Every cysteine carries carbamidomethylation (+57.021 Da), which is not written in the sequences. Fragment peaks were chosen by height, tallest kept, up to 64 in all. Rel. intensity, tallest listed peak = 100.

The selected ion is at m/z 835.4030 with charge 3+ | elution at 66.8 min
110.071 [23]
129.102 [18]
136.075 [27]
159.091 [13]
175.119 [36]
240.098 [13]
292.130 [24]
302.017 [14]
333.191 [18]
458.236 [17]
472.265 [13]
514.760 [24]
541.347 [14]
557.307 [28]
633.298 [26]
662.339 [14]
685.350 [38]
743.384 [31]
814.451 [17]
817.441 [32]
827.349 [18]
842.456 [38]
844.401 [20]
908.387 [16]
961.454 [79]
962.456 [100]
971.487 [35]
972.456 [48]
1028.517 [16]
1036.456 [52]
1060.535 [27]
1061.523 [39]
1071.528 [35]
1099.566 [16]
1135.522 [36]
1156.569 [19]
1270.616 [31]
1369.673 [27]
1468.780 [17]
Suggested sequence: SRVDVWVEGAGNVVQQM[+15.9949]GQDASR [secure]
Mass error: -0.1 ppm; Bond coverage: 15 of 22; Stretches of unproven order: S1-D4, Q16-M17, G18-D20, A21-S22
Annotation: imm(W) at 159.09 | y1 at 175.12 | y3 at 333.19 | b4 at 458.24 | b9++ at 514.76 | b5 at 557.31 | y6 at 633.30 | b13++ at 685.35 | b6 at 743.38 | b7 at 842.46 | y8 at 908.39 | b8 at 971.49 | y9-CH4SO at 972.46 | b9 at 1028.52 | y9 at 1036.46 | b10 at 1099.57 | y10 at 1135.52 | b11 at 1156.57 | b12 at 1270.62 | b13 at 1369.67 | b14 at 1468.78

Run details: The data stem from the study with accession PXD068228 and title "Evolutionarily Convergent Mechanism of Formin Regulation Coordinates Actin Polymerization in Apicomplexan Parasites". Material from Toxoplasma gondii ME49 was analysed. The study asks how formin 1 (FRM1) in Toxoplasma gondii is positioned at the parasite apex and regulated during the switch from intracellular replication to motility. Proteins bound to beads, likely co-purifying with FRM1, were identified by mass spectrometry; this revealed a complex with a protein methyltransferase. Experimental condition: strain: ME49; extract: in-gel tryptic digest. Protein cleavage by trypsin. Instrument for these spectra: Orbitrap Eclipse.